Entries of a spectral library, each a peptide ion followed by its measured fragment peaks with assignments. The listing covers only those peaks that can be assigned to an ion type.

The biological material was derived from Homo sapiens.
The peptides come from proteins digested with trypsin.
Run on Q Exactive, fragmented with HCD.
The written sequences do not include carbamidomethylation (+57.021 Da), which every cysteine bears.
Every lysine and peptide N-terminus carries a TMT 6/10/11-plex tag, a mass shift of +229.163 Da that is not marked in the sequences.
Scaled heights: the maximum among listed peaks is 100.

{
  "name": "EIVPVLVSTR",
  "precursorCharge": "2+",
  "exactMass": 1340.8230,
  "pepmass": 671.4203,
  "peakList": [
  {"mz": 158.09, "I": 9, "ann": "y1-NH3"},
  {"mz": 175.12, "I": 29, "ann": "y1"},
  {"mz": 230.17, "I": 100, "ann": "intact tag"},
  {"mz": 259.14, "I": 7, "ann": "y2-NH3"},
  {"mz": 310.21, "I": 11, "ann": "internal IVP"},
  {"mz": 331.22, "I": 18, "ann": "a1"},
  {"mz": 359.21, "I": 47, "ann": "b1"},
  {"mz": 409.28, "I": 8, "ann": "internal IVPV"},
  {"mz": 444.30, "I": 12, "ann": "a2"},
  {"mz": 472.30, "I": 39, "ann": "b2"},
  {"mz": 543.37, "I": 7, "ann": "a3"},
  {"mz": 571.37, "I": 46, "ann": "b3"},
  {"mz": 754.44, "I": 9, "ann": "y7-NH3"},
  {"mz": 767.48, "I": 30, "ann": "b5"},
  {"mz": 771.47, "I": 39, "ann": "y7"},
  {"mz": 870.55, "I": 12, "ann": "y8"},
  {"mz": 880.58, "I": 13, "ann": "b6"},
  {"mz": 983.63, "I": 19, "ann": "y9"}
]
}
P(correct): 99%